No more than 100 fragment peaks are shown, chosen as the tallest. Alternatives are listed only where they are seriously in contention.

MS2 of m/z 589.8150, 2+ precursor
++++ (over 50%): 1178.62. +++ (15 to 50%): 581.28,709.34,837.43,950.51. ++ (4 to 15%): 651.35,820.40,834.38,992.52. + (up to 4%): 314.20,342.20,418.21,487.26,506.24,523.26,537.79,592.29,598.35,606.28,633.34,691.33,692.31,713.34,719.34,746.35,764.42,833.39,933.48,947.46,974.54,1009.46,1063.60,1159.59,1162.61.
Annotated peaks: [(418.21, "y3+"), (581.28, "y4+"), (709.34, "y5+"), (837.43, "y6+"), (950.51, "y7+"), (1063.60, "y8+"), (342.20, "b3+"), (598.35, "b5+"), (974.54, "b8+"), (692.31, "y5-NH3+"), (820.40, "y6-NH3+"), (933.48, "y7-NH3+"), (314.20, "a3+"), (1178.62, "p+")]
Putative IDs:
- DLIKQYGRW (secure)
Modifications: none
Chemical formula: C55H83N15O14
Precursor error: -7.6 ppm
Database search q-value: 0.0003
Source protein: Inactive hydroxysteroid dehydrogenase-like protein 1 (HSDL1, Q3SXM5)
Protein positions: 61-69
Observed mass: 1177.615 Da

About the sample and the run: The material is from Homo sapiens. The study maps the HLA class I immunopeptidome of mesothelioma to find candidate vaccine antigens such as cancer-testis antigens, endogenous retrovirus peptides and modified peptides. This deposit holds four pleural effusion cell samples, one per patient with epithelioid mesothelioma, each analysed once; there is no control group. Experimental condition: material: pleural effusion cells; clinical group: epithelioid malignant pleural mesothelioma; extract: HLA class I peptides (W6/32 immunoprecipitation). Prep note: protease digestion skipped. Note that the instrument was Bruker Daltonics timsTOF series.